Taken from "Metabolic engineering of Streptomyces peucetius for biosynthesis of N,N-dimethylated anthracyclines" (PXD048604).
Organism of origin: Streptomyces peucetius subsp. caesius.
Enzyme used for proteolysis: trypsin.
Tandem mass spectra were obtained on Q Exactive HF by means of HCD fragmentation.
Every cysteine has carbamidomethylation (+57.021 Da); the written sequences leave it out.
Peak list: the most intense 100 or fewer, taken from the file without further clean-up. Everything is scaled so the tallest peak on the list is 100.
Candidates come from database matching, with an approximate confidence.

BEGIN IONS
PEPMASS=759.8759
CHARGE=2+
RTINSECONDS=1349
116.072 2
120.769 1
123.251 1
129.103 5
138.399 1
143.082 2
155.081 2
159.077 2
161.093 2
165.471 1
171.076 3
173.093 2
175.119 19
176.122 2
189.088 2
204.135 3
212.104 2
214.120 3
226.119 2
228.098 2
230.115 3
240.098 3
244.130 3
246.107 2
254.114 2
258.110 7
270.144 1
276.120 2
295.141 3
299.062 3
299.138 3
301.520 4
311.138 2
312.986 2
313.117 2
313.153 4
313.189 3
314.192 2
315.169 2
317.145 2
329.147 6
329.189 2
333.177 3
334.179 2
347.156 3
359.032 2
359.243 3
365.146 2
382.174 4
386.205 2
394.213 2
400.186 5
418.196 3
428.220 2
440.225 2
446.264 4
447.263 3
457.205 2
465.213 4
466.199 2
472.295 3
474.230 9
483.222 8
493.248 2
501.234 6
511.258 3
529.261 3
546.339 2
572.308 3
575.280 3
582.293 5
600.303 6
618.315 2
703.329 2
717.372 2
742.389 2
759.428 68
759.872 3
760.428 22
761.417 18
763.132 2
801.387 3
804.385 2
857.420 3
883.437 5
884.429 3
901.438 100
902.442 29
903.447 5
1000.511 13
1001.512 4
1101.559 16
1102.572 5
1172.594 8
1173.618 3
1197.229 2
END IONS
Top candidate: TSSAATVPTQTPSDR
Posterior probability: 99%
PTMs: none | Monoisotopic mass: 1517.7322 Da | Share of listed intensity explained: 54% | Backbone bonds with an ion: 11 of 14 | Specificity: one end was not made by the enzyme | Residues whose order the peaks leave open: T1-S2, P12-D14
Annotated peaks: int. AA 143.082 | int. AT-18 155.081 | int. SA 159.077 | a2 161.093 | b2-18 171.076 | int. AT 173.093 | y1 175.119 | y1 M+1 176.122 | b2 189.088 | int. TQ-18 212.104 | int. AAT-18 226.119 | int. SSA-18 228.098 | int. TQ 230.115 | int. AAT 244.130 | int. SSA 246.107 | b3-18 258.110 | b3 276.120 | int. SSAA 317.145 | b4-18 329.147 | b4 347.156 | b5-18 400.186 | b5 418.196 | y4-17 457.205 | y4 474.230 | b6-18 501.234 | y5 575.280 | b7-18 600.303 | b7 618.315 | y6 703.329 | precursor(2+) 759.872 | y7 804.385 | y8-18 883.437 | y8 901.438 | y8 M+1 902.442 | y8 M+2 903.447 | y9 1000.511 | y9 M+1 1001.512 | y10 1101.559 | y10 M+1 1102.572 | y11 1172.594